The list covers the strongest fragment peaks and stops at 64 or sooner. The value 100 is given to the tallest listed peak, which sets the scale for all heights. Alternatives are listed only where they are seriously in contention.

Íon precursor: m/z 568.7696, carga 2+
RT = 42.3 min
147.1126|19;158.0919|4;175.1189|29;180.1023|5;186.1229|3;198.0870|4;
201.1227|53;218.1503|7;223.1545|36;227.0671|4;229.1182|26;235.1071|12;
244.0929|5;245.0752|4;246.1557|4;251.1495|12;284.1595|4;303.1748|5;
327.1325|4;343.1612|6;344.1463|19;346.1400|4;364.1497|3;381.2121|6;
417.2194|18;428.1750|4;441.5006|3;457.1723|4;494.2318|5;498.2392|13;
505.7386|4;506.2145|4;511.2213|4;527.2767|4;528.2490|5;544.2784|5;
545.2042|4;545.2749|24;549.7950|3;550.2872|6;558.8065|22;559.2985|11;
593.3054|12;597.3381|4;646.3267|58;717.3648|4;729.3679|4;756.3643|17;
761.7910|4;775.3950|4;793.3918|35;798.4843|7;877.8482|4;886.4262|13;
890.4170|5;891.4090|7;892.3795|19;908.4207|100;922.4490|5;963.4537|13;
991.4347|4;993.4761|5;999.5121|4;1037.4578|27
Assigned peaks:
m/z 175.1189: y(1)
m/z 303.1748: y(2)
m/z 417.2194: y(3)
m/z 545.2749: y(4)
m/z 646.3267: y(5)
m/z 793.3918: y(6)
m/z 908.4207: y(7)
m/z 1037.4578: y(8)
m/z 229.1182: b(2)
m/z 344.1463: b(3)
m/z 158.0919: y(1)-NH3
m/z 528.2490: y(4)-NH3
m/z 890.4170: y(7)-H2O
m/z 201.1227: a(2)
m/z 227.0671: internal ED-H2O
m/z 245.0752: internal ED
m/z 346.1400: internal DFT-H2O
m/z 364.1497: internal DFT
Matches:
1. VEDFTQNQR | 0.99
Chemical formula: C47H73N15O18
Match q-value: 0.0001
Protein: DEAH-box helicase 37 (Dhx37, A0ABK0LZ73)
Residues: 475-483
Protein's organism: Rattus norvegicus
Precursor neutral mass: 1135.525 Da
Residues the ladder does not order: none

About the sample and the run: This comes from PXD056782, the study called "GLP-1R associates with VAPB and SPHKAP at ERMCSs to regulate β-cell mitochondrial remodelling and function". Species sampled: Rattus norvegicus. Experimental condition: material: beta cell line (insulinoma cells); extract: anti-FLAG co-immunoprecipitate, on-bead tryptic digest. Digest: trypsin. Measured on Q Exactive (HCD).